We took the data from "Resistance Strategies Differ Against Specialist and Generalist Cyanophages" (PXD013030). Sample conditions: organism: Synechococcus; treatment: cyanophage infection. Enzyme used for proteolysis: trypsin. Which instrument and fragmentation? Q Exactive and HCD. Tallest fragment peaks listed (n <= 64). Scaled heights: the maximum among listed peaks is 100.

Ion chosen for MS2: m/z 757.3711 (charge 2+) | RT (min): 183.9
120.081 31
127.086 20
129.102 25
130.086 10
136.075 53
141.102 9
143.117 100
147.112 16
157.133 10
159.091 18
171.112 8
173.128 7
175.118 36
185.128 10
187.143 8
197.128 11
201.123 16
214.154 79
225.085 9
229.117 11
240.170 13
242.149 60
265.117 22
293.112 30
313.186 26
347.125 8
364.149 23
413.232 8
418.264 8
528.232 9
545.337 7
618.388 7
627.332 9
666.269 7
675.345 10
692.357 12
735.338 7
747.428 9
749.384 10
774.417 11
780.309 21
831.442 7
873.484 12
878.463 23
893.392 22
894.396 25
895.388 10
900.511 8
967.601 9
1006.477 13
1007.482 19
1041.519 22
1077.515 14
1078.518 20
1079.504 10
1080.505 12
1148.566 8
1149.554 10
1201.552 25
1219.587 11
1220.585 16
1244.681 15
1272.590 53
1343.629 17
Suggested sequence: (cam)-LAAC(cam)YMESLASLK, moderate, 80%
Measured neutral mass: 1512.728 Da
Explained peaks:
  129.102 y1-H2O
  130.086 y1-NH3
  136.075 Imm-Y
  143.117 a1
  147.112 y1
  157.133 internal LA-CO
  171.112 b1
  173.128 internal SL-CO
  185.128 internal LA
  201.123 internal SL
  214.154 a2
  242.149 b2
  313.186 b3
  418.264 y4
  747.428 y7
  878.463 y8
  1041.519 y9
  1201.552 y10
  1272.590 y11
  1343.629 y12